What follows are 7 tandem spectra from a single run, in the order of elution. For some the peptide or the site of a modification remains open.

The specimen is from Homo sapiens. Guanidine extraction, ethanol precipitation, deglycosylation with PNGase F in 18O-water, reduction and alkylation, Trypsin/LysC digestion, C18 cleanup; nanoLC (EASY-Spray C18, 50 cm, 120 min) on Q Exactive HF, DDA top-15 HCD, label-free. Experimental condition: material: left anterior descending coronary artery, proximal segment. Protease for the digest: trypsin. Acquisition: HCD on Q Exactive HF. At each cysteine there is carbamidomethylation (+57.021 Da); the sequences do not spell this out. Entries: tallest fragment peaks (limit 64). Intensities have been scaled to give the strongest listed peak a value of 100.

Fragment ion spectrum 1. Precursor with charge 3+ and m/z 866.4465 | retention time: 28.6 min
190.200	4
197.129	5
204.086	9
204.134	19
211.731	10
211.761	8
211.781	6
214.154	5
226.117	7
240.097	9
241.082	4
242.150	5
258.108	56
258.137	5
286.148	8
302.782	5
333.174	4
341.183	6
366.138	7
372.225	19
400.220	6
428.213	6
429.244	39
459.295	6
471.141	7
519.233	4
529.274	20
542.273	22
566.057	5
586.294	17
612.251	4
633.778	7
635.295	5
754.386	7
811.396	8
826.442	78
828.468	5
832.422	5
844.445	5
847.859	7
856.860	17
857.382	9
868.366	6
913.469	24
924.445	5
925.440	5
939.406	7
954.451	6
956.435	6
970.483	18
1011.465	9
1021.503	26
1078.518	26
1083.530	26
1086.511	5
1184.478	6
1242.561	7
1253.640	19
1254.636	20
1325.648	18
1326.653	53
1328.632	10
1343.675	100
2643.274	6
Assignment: GERGYPGNIGPVGAAGAPGPHGPVGPAGK as its M+3 isotope
Match confidence: 60%
Alternatives: other [40%]
Peak identities:
190.200	4	?
197.129	5	?
204.086	9	?
204.134	19	y2
211.731	10	?
211.761	8	?
211.781	6	?
214.154	5	?
226.117	7	?
240.097	9	?
241.082	4	?
242.150	5	?
258.108	56	?
258.137	5	?
286.148	8	?
302.782	5	?
333.174	4	?
341.183	6	?
366.138	7	?
372.225	19	y4
400.220	6	?
428.213	6	?
429.244	39	y5
459.295	6	?
471.141	7	?
519.233	4	?
529.274	20	?
542.273	22	?
566.057	5	?
586.294	17	?
612.251	4	?
633.778	7	?
635.295	5	?
754.386	7	?
811.396	8	b18++
826.442	78	?
828.468	5	?
832.422	5	?
844.445	5	?
847.859	7	?
856.860	17	?
857.382	9	?
868.366	6	?
913.469	24	?
924.445	5	?
925.440	5	?
939.406	7	?
954.451	6	?
956.435	6	?
970.483	18	?
1011.465	9	?
1021.503	26	?
1078.518	26	?
1083.530	26	b24++
1086.511	5	?
1184.478	6	?
1242.561	7	?
1253.640	19	?
1254.636	20	b13
1325.648	18	b14
1326.653	53	b14 isotope
1328.632	10	?
1343.675	100	?
2643.274	6	?

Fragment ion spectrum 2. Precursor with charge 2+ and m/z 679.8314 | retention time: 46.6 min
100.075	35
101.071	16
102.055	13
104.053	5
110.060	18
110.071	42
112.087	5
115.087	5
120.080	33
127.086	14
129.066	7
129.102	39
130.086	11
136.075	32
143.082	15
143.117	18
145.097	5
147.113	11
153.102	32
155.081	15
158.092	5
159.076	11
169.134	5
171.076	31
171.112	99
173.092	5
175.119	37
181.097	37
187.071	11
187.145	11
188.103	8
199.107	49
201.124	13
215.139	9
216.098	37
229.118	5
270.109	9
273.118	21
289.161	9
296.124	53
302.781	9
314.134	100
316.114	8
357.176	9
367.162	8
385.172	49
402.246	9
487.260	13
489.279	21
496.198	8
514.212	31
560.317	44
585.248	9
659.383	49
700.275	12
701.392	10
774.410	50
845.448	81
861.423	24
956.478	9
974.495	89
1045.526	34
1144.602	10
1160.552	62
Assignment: [Delta:H(2)C(2)]-ATDAEADVASLNR
Match confidence: 90%
Peak identities:
100.075	35	?
101.071	16	?
102.055	13	imm(E)
104.053	5	?
110.060	18	?
110.071	42	?
112.087	5	imm(R-NH3)
115.087	5	?
120.080	33	?
127.086	14	?
129.066	7	?
129.102	39	?
130.086	11	?
136.075	32	?
143.082	15	?
143.117	18	?
145.097	5	?
147.113	11	?
153.102	32	?
155.081	15	?
158.092	5	y1-NH3
159.076	11	internal AS
169.134	5	?
171.076	31	?
171.112	99	a2
173.092	5	?
175.119	37	y1
181.097	37	b2-H2O
187.071	11	internal DA
187.145	11	?
188.103	8	?
199.107	49	b2
201.124	13	internal SL
215.139	9	?
216.098	37	?
229.118	5	?
270.109	9	?
273.118	21	?
289.161	9	y2
296.124	53	b3-H2O
302.781	9	?
314.134	100	b3
316.114	8	internal DAE
357.176	9	a4
367.162	8	b4-H2O
385.172	49	b4
402.246	9	y3
487.260	13	?
489.279	21	y4
496.198	8	b5-H2O
514.212	31	b5
560.317	44	y5
585.248	9	b6
659.383	49	y6
700.275	12	b7
701.392	10	?
774.410	50	y7
845.448	81	y8
861.423	24	?
956.478	9	y9-H2O
974.495	89	y9
1045.526	34	y10
1144.602	10	?
1160.552	62	y11

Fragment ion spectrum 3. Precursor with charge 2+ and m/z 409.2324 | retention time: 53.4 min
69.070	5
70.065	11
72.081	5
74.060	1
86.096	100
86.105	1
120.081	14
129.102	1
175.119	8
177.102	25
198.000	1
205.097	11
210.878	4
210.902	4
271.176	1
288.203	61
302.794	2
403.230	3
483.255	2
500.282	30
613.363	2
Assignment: GFIPN[Deamidated]IR
Match confidence: 99%
Peak identities:
69.070	5	?
70.065	11	imm(P)
72.081	5	?
74.060	1	?
86.096	100	imm(L/I)
86.105	1	?
120.081	14	imm(F)
129.102	1	?
175.119	8	y1
177.102	25	a2
198.000	1	?
205.097	11	b2
210.878	4	?
210.902	4	?
271.176	1	y2-NH3
288.203	61	y2
302.794	2	?
403.230	3	y3
483.255	2	y4-NH3
500.282	30	y4
613.363	2	y5

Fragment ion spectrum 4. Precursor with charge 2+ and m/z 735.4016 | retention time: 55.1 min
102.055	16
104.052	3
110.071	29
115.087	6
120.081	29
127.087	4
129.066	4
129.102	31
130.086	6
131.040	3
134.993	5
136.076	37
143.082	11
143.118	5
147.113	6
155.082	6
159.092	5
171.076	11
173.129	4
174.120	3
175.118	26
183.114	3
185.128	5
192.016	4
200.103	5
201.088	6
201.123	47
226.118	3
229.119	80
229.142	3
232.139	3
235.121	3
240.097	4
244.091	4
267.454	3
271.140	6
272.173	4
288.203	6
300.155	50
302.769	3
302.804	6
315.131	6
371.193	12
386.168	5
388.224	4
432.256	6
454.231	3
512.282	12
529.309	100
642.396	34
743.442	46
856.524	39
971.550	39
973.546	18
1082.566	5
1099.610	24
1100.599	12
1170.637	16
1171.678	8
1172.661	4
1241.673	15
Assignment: VEAAQN[Deamidated]LTLPGSLR
Match confidence: 99%
Peak identities:
102.055	16	imm(E)
104.052	3	?
110.071	29	?
115.087	6	internal AA-CO
120.081	29	?
127.087	4	internal PG-CO
129.066	4	?
129.102	31	?
130.086	6	?
131.040	3	?
134.993	5	?
136.076	37	?
143.082	11	internal AA
143.118	5	?
147.113	6	?
155.082	6	internal PG
159.092	5	?
171.076	11	?
173.129	4	?
174.120	3	?
175.118	26	y1
183.114	3	?
185.128	5	?
192.016	4	?
200.103	5	internal AQ
201.088	6	internal EA
201.123	47	a2
226.118	3	?
229.119	80	b2
229.142	3	?
232.139	3	?
235.121	3	?
240.097	4	?
244.091	4	internal QN[Deamidated]
267.454	3	?
271.140	6	internal AAQ
272.173	4	?
288.203	6	y2
300.155	50	b3
302.769	3	?
302.804	6	?
315.131	6	internal AQN[Deamidated]
371.193	12	b4
386.168	5	internal AAQN[Deamidated]
388.224	4	?
432.256	6	y4
454.231	3	?
512.282	12	y5-NH3
529.309	100	y5
642.396	34	y6
743.442	46	y7
856.524	39	y8
971.550	39	y9
973.546	18	?
1082.566	5	?
1099.610	24	y10
1100.599	12	?
1170.637	16	y11
1171.678	8	?
1172.661	4	?
1241.673	15	y12

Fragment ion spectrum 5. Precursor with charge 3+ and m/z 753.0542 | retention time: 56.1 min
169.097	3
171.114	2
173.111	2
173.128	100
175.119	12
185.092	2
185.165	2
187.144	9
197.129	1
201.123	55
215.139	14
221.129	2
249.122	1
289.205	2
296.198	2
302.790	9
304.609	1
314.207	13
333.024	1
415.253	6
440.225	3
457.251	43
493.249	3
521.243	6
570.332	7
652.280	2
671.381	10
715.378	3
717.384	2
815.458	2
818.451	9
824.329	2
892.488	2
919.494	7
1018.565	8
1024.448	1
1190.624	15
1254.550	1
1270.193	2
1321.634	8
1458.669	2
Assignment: TVLTPATNHMGN[Deamidated]VTFTIPANR as its M+1 isotope
Match confidence: 90%
Peak identities:
169.097	3	internal PA
171.114	2	?
173.111	2	?
173.128	100	a2
175.119	12	y1
185.092	2	?
185.165	2	?
187.144	9	internal LT-CO
197.129	1	internal LT-H2O
201.123	55	b2
215.139	14	internal LT
221.129	2	internal TF-CO
249.122	1	internal TF
289.205	2	?
296.198	2	b3-H2O
302.790	9	?
304.609	1	?
314.207	13	b3
333.024	1	?
415.253	6	b4
440.225	3	y4-NH3
457.251	43	y4
493.249	3	?
521.243	6	internal PATNH
570.332	7	y5
652.280	2	?
671.381	10	y6
715.378	3	?
717.384	2	?
815.458	2	?
818.451	9	y7
824.329	2	?
892.488	2	?
919.494	7	y8
1018.565	8	y9
1024.448	1	?
1190.624	15	y11
1254.550	1	?
1270.193	2	?
1321.634	8	?
1458.669	2	?

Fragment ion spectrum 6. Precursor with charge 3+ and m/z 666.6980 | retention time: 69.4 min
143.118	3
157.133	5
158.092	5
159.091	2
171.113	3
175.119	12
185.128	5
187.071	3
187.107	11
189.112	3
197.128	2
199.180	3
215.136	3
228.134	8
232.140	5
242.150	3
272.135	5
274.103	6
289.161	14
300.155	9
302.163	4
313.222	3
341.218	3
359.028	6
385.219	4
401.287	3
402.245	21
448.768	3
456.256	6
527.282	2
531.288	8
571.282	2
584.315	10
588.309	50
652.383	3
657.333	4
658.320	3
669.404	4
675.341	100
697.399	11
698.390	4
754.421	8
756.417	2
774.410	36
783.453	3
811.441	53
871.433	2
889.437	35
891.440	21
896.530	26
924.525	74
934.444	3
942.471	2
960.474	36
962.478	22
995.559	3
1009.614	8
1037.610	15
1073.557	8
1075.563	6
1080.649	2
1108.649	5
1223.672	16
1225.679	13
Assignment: GRLEQLGGLLAN[Deamidated]VSGELGGR as its M+1 isotope
Match confidence: 90%
Peak identities:
143.118	3	internal LG-CO
157.133	5	internal LA-CO
158.092	5	y1-NH3
159.091	2	?
171.113	3	internal LG
175.119	12	y1
185.128	5	internal LA
187.071	3	internal AN[Deamidated]
187.107	11	internal VS
189.112	3	?
197.128	2	?
199.180	3	?
215.136	3	?
228.134	8	internal LGG
232.140	5	y2
242.150	3	internal QL
272.135	5	y3-NH3
274.103	6	internal SGE
289.161	14	y3
300.155	9	internal LAN[Deamidated]
302.163	4	?
313.222	3	?
341.218	3	internal LGGL
359.028	6	?
385.219	4	y4-NH3
401.287	3	?
402.245	21	y4
448.768	3	?
456.256	6	b4
527.282	2	?
531.288	8	y5
571.282	2	y6-NH3
584.315	10	b5
588.309	50	y6
652.383	3	?
657.333	4	y7-H2O
658.320	3	y7-NH3
669.404	4	a6
675.341	100	y7
697.399	11	b6
698.390	4	?
754.421	8	b7
756.417	2	?
774.410	36	y8
783.453	3	?
811.441	53	b8
871.433	2	y9-H2O
889.437	35	y9
891.440	21	?
896.530	26	a9
924.525	74	b9
934.444	3	?
942.471	2	y10-H2O
960.474	36	y10
962.478	22	?
995.559	3	?
1009.614	8	a10
1037.610	15	b10
1073.557	8	y11
1075.563	6	?
1080.649	2	a11
1108.649	5	b11
1223.672	16	b12
1225.679	13	?

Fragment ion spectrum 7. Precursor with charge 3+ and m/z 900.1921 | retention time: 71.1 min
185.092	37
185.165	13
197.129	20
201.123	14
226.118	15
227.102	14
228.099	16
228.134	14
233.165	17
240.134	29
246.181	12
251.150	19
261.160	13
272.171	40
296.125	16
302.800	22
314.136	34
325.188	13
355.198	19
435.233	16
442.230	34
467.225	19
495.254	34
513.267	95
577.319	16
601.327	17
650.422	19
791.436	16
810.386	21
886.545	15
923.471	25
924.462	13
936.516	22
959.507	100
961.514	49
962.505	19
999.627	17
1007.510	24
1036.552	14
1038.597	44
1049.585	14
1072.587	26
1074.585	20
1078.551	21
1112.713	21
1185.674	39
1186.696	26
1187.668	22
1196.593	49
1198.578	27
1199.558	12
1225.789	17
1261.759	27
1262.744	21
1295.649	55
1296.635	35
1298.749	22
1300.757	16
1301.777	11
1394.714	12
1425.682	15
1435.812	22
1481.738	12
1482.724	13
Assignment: SPEKAPLGGVILVHLIIPGLN[Deamidated]ETTVK as its M+2 isotope
Match confidence: 70%
Alternatives: other [30%]
Peak identities:
185.092	37	b2
185.165	13	?
197.129	20	?
201.123	14	?
226.118	15	?
227.102	14	?
228.099	16	?
228.134	14	internal LGG
233.165	17	?
240.134	29	?
246.181	12	y2
251.150	19	?
261.160	13	?
272.171	40	?
296.125	16	b3-H2O
302.800	22	?
314.136	34	b3
325.188	13	internal PLGG
355.198	19	internal PEK
435.233	16	?
442.230	34	b4
467.225	19	?
495.254	34	b5-H2O
513.267	95	b5
577.319	16	y5
601.327	17	?
650.422	19	?
791.436	16	?
810.386	21	?
886.545	15	?
923.471	25	?
924.462	13	?
936.516	22	b10
959.507	100	y9
961.514	49	?
962.505	19	?
999.627	17	?
1007.510	24	?
1036.552	14	?
1038.597	44	?
1049.585	14	?
1072.587	26	y10
1074.585	20	?
1078.551	21	?
1112.713	21	?
1185.674	39	y11
1186.696	26	?
1187.668	22	?
1196.593	49	?
1198.578	27	?
1199.558	12	?
1225.789	17	?
1261.759	27	b13
1262.744	21	?
1295.649	55	?
1296.635	35	?
1298.749	22	y12
1300.757	16	?
1301.777	11	?
1394.714	12	?
1425.682	15	?
1435.812	22	y13
1481.738	12	?
1482.724	13	?